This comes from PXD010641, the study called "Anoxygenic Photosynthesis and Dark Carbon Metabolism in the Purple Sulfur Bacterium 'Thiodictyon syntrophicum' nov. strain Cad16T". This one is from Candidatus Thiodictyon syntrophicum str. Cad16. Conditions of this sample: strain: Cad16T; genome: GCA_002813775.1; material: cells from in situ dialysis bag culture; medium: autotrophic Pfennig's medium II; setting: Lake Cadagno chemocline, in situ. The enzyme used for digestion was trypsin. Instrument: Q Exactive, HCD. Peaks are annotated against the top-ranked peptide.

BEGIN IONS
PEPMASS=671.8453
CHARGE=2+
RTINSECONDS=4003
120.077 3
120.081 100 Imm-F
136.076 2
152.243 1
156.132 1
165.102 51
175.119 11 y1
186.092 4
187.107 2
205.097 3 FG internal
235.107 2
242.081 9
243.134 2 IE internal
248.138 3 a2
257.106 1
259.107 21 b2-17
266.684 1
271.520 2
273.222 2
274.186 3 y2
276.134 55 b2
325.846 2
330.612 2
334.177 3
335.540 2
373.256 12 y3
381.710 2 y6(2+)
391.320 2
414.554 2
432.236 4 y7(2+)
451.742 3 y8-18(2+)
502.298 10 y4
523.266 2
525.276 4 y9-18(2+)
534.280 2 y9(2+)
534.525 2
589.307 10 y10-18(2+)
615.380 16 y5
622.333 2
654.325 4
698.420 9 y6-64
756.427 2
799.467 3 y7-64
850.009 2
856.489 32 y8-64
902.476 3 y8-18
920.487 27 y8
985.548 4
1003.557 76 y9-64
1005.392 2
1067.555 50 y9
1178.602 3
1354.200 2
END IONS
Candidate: FQFGTM(+15.99)IEVVR
Confidence in the match: confident
Mods: oxidation on M6
Elemental formula: C61H95N15O17S
Precursor mass error: +0.7 ppm
Share of listed intensity explained: 79%
Cleavages seen: 9 of 10
Taxon: Candidatus Thiodictyon
Neutral mass: 1341.676 Da
Residues whose order the peaks leave open: F1-Q2